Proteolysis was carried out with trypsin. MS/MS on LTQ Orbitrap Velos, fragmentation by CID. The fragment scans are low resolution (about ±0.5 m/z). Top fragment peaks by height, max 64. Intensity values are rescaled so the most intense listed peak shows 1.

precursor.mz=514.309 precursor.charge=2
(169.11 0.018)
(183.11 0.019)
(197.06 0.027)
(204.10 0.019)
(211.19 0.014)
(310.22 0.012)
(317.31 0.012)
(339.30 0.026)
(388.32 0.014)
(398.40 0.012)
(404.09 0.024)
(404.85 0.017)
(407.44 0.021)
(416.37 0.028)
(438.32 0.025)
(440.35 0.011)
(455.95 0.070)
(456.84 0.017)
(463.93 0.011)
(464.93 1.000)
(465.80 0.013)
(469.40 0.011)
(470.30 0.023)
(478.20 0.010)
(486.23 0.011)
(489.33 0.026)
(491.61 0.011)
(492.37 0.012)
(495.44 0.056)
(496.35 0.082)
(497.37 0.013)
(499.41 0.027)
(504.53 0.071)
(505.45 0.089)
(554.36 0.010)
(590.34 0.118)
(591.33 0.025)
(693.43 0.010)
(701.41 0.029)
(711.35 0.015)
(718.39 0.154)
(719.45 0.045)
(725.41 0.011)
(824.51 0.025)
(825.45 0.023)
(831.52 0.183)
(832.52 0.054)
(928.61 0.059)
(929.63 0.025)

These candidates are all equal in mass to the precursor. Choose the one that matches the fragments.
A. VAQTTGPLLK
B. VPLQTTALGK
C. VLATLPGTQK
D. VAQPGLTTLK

B, namely VPLQTTALGK.

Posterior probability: 0.99
Marked peaks: 197.06: b2; 388.32: y4; 416.37: y8(2+); 438.32: b4; 464.93: y9(2+); 489.33: y5; 505.45: precursor-H2O(2+); 590.34: y6; 591.33: y6 iso1; 701.41: y7-NH3; 718.39: y7; 719.45: y7 iso1; 824.51: b8; 831.52: y8; 832.52: y8 iso1; 928.61: y9; 929.63: y9 iso1